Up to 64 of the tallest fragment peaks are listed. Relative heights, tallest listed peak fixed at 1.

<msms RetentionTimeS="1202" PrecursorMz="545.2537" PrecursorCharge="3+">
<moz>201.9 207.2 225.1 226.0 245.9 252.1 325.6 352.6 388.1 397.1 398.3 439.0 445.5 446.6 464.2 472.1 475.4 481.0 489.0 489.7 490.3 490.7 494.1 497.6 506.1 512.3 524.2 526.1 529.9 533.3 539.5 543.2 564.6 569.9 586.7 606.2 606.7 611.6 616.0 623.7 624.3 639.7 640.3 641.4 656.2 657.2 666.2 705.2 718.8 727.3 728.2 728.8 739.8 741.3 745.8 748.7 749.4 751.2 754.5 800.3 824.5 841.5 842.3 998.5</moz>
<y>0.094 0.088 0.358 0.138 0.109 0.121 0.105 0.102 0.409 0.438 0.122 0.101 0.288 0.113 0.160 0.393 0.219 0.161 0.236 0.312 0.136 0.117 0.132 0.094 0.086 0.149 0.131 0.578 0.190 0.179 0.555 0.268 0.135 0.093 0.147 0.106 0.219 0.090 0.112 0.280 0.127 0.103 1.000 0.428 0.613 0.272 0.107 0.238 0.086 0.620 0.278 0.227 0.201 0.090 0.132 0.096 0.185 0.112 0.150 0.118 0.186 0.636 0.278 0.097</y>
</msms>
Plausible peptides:
#1 HSYGPNHNSPAPAER - high
PTMs: none; Formula: C69H100N24O23; Protein: Probable carboxylesterase 16 (CXE16, Q8LED9); Organism: Arabidopsis thaliana; Measured neutral mass: 1632.739 Da; Order taken from the database: G4-N6, P12-R15
Interpreted peaks: 472.1 is y4, 543.2 is y5, 640.3 is y6, 727.3 is y7, 841.5 is y8, 489.7 is y9++, 623.7 is y12++, 705.2 is y13++, 748.7 is y14++, 225.1 is b2, 388.1 is b3, 656.2 is b6, 397.1 is b7++, 497.6 is b9++, 524.2 is b5-H2O, 539.5 is parent-H2O+++, 641.4 is y6 M+1, 657.2 is b6 M+1, 728.2 is y7 M+1, 842.3 is y8 M+1

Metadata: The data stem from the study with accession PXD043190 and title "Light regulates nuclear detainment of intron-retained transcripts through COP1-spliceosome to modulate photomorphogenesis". The sample was prepared from Arabidopsis thaliana. Conditions of this sample: genotype: DCS5 overexpression (YFP tag); treatment: immunoprecipitation bait DCS5 (YFP tag). Proteins were digested with trypsin. Spectra were acquired by HCD fragmentation; the instrument was Orbitrap Fusion. Fragment tolerance: 0.5 m/z.